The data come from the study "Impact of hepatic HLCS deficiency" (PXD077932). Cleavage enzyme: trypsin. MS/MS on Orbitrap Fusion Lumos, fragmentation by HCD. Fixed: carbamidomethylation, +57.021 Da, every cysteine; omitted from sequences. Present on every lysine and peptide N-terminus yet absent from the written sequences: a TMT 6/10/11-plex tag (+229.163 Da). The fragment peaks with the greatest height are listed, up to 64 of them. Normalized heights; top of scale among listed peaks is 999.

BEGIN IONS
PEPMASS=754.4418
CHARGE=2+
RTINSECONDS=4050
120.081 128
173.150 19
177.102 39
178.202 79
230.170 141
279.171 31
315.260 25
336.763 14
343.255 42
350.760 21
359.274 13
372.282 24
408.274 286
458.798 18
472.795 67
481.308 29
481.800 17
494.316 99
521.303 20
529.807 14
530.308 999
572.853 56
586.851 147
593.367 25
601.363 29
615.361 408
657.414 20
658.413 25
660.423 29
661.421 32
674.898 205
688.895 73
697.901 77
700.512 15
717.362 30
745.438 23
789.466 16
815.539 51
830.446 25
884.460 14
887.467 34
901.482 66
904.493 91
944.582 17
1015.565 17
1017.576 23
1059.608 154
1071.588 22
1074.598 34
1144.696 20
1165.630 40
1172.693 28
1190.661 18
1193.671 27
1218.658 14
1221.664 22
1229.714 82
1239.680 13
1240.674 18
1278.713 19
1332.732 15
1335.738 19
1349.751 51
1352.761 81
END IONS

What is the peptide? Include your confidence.
1) LKDEDLGFL [secure, 99%]

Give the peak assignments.
279.171 → y2+
1165.630 → y8+
343.255 → b1+
700.512 → b2+
815.539 → b3+
944.582 → b4+
472.795 → b4++
1059.608 → b5+
530.308 → b5++
1172.693 → b6+
586.851 → b6++
1229.714 → b7+
615.361 → b7++
688.895 → b8++
521.303 → b5-H2O++
315.260 → a1+
1144.696 → a6+
745.438 → precursor-H2O++
717.362 → internal KDED
120.081 → immonium F
230.170 → whole tag

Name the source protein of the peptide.
Complement factor B (Cfb, P04186), residues 753 to 761; number of other genes with the same peptide: 1.

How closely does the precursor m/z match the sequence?
With a calculated m/z of 754.4422, the error comes to -0.6 ppm.